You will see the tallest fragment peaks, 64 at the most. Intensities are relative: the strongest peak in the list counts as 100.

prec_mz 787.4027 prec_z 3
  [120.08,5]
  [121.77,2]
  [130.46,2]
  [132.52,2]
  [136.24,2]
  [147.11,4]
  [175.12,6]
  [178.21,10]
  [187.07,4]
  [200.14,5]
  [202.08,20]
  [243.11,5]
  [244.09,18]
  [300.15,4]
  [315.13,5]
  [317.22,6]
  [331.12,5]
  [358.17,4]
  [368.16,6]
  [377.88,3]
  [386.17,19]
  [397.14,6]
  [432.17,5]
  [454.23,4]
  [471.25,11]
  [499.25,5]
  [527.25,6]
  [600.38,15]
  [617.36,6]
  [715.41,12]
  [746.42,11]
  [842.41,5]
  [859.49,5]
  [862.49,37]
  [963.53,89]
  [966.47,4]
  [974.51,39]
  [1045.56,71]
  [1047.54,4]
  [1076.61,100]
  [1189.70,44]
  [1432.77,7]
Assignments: {"y1": 147.11, "y3": 317.22, "y6": 617.36, "y7": 746.42, "y8": 859.49, "y9": 974.51, "y10": 1045.56, "b2": 202.08, "b3": 331.12, "b4": 432.17, "b5-H2O": 527.25, "internal IAD": 300.15}
Potential peptides:
* SNETLSNLTQNIADLENSVAVK, probability 0.90
PTMs: none; Chemical formula: C98H166N28O39; Precursor error: -0.2 ppm; Explained intensity: 29%; Bond coverage: 10 of 21; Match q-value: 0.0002; Precursor neutral mass: 2359.186 Da

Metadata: The study covers Spodoptera frugiperda and Trichoplusia ni. Cleavage enzyme: trypsin. Fragment peaks have been charge-reduced to 1+ wherever their charge could be determined.